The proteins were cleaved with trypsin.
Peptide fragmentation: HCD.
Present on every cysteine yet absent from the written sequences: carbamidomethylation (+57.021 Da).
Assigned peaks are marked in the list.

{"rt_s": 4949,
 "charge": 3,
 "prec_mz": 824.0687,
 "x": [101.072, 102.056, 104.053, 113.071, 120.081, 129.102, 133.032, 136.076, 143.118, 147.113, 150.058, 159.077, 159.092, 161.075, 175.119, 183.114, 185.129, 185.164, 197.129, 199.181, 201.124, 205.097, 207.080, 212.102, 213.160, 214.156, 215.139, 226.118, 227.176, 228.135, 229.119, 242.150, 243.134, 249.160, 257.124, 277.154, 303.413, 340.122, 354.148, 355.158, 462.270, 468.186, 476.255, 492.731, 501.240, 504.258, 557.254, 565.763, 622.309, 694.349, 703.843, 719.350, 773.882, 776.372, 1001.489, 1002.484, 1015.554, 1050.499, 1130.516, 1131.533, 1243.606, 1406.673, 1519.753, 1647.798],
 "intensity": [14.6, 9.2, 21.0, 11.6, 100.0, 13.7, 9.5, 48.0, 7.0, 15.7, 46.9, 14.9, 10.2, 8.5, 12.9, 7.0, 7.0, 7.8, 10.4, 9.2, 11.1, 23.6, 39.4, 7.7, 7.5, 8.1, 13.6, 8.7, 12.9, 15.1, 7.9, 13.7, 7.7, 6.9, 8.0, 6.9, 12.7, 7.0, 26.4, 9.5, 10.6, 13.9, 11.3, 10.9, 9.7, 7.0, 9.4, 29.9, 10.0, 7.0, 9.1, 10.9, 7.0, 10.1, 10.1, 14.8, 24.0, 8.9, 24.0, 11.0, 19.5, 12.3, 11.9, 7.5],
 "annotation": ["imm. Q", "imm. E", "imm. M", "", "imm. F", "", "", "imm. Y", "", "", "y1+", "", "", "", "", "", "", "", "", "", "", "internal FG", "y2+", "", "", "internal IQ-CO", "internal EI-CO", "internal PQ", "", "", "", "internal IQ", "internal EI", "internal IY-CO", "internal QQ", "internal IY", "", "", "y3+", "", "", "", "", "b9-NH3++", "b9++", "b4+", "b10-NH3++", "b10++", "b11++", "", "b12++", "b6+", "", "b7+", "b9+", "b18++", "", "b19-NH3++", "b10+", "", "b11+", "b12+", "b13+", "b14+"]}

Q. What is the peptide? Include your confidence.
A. RPSYTNGPQEIYIQQGNGIFGM [99%]

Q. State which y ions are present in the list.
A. y1, y2 and y3.

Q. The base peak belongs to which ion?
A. m/z 120.081 is labelled imm. F, which refers to the immonium ion of phenylalanine.

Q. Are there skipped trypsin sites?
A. No site was missed.